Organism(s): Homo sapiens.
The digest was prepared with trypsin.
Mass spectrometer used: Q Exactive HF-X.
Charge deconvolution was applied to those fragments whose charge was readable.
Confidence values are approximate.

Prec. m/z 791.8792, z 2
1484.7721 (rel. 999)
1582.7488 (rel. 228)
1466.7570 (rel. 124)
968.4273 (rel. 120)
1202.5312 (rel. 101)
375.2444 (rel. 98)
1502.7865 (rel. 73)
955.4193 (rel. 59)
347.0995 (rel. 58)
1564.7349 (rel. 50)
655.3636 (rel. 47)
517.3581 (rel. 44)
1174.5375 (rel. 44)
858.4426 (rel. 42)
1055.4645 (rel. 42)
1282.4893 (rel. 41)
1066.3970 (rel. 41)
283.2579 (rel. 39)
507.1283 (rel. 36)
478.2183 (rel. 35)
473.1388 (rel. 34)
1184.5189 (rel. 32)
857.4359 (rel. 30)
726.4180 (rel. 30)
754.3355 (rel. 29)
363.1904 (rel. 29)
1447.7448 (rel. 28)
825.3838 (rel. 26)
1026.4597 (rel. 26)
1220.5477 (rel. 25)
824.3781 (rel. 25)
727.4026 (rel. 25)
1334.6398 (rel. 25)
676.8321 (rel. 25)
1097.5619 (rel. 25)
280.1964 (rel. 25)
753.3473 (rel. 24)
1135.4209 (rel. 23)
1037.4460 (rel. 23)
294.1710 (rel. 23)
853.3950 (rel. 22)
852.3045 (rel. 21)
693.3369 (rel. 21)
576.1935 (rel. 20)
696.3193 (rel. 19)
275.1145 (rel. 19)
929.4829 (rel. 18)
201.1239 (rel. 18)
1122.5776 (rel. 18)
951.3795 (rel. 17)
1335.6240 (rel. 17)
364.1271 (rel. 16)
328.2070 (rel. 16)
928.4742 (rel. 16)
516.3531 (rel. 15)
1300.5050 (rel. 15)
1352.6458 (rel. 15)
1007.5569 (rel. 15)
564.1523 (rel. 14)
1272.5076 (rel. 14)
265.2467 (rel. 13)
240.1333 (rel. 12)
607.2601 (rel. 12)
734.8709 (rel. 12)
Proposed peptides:
1. R[Label:13C(6)]MS[Phospho]DEFVDSFK[Label:2H(4)]K[Label:2H(4)] - very strong
Theoretical neutral mass: 1581.7445 Da | Precursor error: -0.4 ppm | Share of listed intensity explained: 30% | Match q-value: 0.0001 | From protein: Bcl2-associated agonist of cell death (BAD, Q92934) | Protein positions: 116-127 | Neutral mass: 1581.744 Da | Stretches of unproven order: R1-M2, E5-F6, S9-F10
Fragment assignments:
265.2467: y2-18
283.2579: y2
294.1710: b2
363.1904: b3-98
478.2183: b4-98
517.3581: y4
576.1935: b4
607.2601: b5-98
754.3355: b6-98
852.3045: b6
853.3950: b7-98
951.3795: b7
968.4273: b8-98
1007.5569: y8
1055.4645: b9-98
1066.3970: b8
1122.5776: y9
1135.4209: b9-18
1202.5312: b10-98
1272.5076: a10
1282.4893: b10-18
1300.5050: b10
1334.6398: b11-98
1582.7488: parent